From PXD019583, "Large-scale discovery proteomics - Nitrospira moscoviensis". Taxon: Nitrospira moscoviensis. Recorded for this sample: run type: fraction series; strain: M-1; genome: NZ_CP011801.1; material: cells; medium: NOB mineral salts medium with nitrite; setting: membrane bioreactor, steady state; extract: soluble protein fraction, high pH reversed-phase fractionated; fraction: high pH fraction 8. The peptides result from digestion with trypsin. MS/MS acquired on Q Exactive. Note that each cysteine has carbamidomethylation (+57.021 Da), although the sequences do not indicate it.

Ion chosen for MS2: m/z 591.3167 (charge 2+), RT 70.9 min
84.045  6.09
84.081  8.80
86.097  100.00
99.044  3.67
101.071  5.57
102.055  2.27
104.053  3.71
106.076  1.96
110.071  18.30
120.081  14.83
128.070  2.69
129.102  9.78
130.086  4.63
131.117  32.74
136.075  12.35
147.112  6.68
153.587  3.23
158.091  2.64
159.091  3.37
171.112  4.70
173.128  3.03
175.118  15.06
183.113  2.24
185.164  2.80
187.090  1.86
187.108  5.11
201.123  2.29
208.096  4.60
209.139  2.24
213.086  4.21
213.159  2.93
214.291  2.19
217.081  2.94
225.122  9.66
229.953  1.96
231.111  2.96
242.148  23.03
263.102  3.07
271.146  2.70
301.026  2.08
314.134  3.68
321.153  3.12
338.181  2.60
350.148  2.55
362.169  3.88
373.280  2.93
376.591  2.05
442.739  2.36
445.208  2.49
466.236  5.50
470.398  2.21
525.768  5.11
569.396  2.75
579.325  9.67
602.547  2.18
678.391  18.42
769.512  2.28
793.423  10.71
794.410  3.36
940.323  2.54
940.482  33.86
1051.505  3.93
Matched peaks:
mz,ion
84.05,immonium Q-NH3
86.10,immonium L/I
101.07,immonium Q
120.08,immonium F
136.08,immonium Y
158.09,y1-NH3
175.12,y1
185.16,VL-CO internal
213.16,VL internal
225.12,b2-NH3
242.15,b2
263.10,FD internal
321.15,y2-NH3
338.18,y2
362.17,FDV internal
466.24,y3
525.77,y8-H2O²⁺
579.33,y4
678.39,y5
793.42,y6
940.48,y7
1051.51,y8-NH3
Candidate peptides:
- LQFDVLQYR (0.99)
Mass error: -4.4 ppm
Explained intensity: 62%
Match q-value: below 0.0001
Observed mass: 1180.619 Da
Order not fixed by the main ion series: L1-Q2